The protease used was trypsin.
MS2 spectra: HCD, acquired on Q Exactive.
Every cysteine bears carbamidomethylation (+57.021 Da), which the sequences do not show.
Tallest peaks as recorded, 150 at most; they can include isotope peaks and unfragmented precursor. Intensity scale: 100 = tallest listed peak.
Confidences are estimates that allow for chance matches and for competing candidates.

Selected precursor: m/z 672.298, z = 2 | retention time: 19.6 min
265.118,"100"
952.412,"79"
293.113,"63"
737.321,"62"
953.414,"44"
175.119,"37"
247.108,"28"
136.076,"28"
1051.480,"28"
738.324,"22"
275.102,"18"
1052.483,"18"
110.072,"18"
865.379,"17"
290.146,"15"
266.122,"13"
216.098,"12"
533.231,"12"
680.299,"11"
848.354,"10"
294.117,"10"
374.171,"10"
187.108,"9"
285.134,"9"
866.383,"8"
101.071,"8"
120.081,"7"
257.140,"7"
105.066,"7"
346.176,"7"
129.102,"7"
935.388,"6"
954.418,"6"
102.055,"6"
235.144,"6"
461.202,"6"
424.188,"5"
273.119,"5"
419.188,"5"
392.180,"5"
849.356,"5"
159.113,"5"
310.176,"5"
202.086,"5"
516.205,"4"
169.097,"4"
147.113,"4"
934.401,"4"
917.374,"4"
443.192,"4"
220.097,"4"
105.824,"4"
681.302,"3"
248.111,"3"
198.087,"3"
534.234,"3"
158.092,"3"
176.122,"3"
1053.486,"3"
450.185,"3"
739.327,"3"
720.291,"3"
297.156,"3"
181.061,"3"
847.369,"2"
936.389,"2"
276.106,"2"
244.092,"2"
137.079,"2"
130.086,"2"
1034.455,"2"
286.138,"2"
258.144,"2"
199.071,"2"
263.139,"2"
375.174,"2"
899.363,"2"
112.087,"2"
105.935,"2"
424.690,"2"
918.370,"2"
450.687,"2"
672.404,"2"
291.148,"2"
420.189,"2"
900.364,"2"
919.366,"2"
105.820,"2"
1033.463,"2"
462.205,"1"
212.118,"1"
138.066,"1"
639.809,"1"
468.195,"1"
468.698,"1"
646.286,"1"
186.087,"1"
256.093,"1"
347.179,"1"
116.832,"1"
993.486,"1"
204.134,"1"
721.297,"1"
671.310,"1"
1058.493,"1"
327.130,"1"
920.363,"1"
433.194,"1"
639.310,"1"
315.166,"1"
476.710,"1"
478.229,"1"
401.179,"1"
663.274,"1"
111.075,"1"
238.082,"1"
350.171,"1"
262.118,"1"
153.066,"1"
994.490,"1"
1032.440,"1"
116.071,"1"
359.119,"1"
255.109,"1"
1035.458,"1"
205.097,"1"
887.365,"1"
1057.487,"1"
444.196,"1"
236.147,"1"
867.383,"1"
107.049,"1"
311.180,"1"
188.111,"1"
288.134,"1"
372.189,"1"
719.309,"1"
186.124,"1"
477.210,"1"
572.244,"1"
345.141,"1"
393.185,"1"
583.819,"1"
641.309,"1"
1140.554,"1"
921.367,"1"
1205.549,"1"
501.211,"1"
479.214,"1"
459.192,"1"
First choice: EYVSQGFNEDR (confidence 99%)
PTMs: none
Molecular formula: C57H82N16O22
Backbone bonds with an ion: 9 of 10
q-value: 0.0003
Order not shown by the fragments: E1-Y2
Peak annotations: 175.12 = y1; 290.15 = y2; 419.19 = y3; 533.23 = y4; 680.30 = y5; 737.32 = y6; 865.38 = y7; 433.19 = y7 2+; 952.41 = y8; 476.71 = y8 2+; 1051.48 = y9; 293.11 = b2; 392.18 = b3; 479.21 = b4; 158.09 = y1-NH3; 273.12 = y2-NH3; 401.18 = y3-H2O; 516.21 = y4-NH3; 663.27 = y5-NH3; 719.31 = y6-H2O; 720.29 = y6-NH3; 847.37 = y7-H2O; 848.35 = y7-NH3; 424.19 = y7-H2O 2+; 934.40 = y8-H2O; 935.39 = y8-NH3; 468.20 = y8-NH3 2+; 1033.46 = y9-H2O; 1034.46 = y9-NH3; 275.10 = b2-H2O; 374.17 = b3-H2O; 461.20 = b4-H2O; 646.29 = b6-H2O; 102.06 = a1; 265.12 = a2; 159.11 = internal-VS-CO; 169.10 = internal-VS-H2O; 186.09 = internal-QG; 187.11 = internal-VS; 198.09 = internal-SQ-H2O; 205.10 = internal-GF; 216.10 = internal-SQ; 235.14 = internal-YV-CO; 244.09 = internal-NE; 262.12 = internal-FN; 263.14 = internal-YV; 297.16 = internal-VSQ-H2O; 315.17 = internal-VSQ; 350.17 = internal-YVS; 359.12 = internal-NED; 372.19 = internal-VSQG; 420.19 = internal-SQGF; 478.23 = internal-YVSQ; 101.07 = imm Q; 112.09 = imm R-NH3; 120.08 = imm F; 136.08 = imm Y; 137.08 = imm Y iso1; 176.12 = y1 iso1; 188.11 = internal-VS iso1; 236.15 = internal-YV-CO iso1; 266.12 = a2 iso1; 276.11 = b2-H2O iso1; 291.15 = y2 iso1; 294.12 = b2 iso1; 375.17 = b3-H2O iso1; 393.19 = b3 iso1; 424.69 = y7-H2O 2+ iso1; 462.21 = b4-H2O iso1; 468.70 = y8-NH3 2+ iso1; 477.21 = y8 2+ iso1; 534.23 = y4 iso1; 681.30 = y5 iso1; 721.30 = y6-NH3 iso1; 738.32 = y6 iso1; 739.33 = y6 iso2; 849.36 = y7-NH3 iso1; 866.38 = y7 iso1; 867.38 = y7 iso2; 936.39 = y8-NH3 iso1; 953.41 = y8 iso1; 954.42 = y8 iso2; 1035.46 = y9-NH3 iso1; 1052.48 = y9 iso1; 1053.49 = y9 iso2
Looks chimeric with: HFTDAM[Oxidation]EAIYK, charge 2, m/z 671.31; its peaks: 147.11 = y1; 285.13 = b2; 310.18 = y2; 501.21 = b4; 572.24 = b5; 919.37 = b8; 1032.44 = b9; 1057.49 = y9